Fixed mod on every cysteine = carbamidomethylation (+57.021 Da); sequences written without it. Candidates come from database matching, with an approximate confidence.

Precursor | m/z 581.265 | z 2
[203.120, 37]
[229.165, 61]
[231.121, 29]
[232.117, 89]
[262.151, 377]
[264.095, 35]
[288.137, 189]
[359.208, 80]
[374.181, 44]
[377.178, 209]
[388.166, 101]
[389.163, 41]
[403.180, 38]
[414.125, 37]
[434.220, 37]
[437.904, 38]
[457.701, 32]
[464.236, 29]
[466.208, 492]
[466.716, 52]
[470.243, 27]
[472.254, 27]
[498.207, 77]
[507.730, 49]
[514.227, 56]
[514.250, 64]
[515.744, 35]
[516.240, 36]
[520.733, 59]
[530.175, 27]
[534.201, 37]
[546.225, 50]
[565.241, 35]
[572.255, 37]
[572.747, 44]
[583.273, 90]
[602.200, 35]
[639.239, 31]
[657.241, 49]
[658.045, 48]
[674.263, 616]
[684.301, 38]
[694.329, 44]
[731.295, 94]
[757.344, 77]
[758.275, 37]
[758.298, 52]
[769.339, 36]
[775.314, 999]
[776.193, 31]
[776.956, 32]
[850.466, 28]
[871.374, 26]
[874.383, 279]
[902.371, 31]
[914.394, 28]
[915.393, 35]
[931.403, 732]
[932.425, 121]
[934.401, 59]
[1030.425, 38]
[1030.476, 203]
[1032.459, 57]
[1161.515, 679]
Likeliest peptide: MVGVTCHDSR
Reliability: 90%
Mods: only the fixed ones; Chemical formula: C45H76N16O16S2; Calculated monoisotopic mass: 1160.5067 Da; Share of listed intensity explained: 71%; Neutral mass: 1160.515 Da
Fragment annotation: {"a2": 203.120, "y2": 262.151, "b3": 288.137, "y3": 377.178, "y6^2": 388.166, "y8^2": 466.208, "b5-H2O": 470.243, "y4": 514.227, "y9^2": 515.744, "parent-H2O^2": 572.255, "parent-NH3^2": 572.747, "y5-NH3": 657.241, "y5": 674.263, "y6-NH3": 758.298, "y6": 775.314, "y7": 874.383, "y8": 931.403, "y9": 1030.476, "parent": 1161.515}

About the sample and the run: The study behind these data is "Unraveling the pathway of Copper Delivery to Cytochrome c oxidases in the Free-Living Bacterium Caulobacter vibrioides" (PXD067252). Sampled organism(s): Caulobacter vibrioides NA1000. Sample details: strain: NA1000; material: whole cells. For digestion, trypsin was used. Analysis was carried out on timsTOF Pro.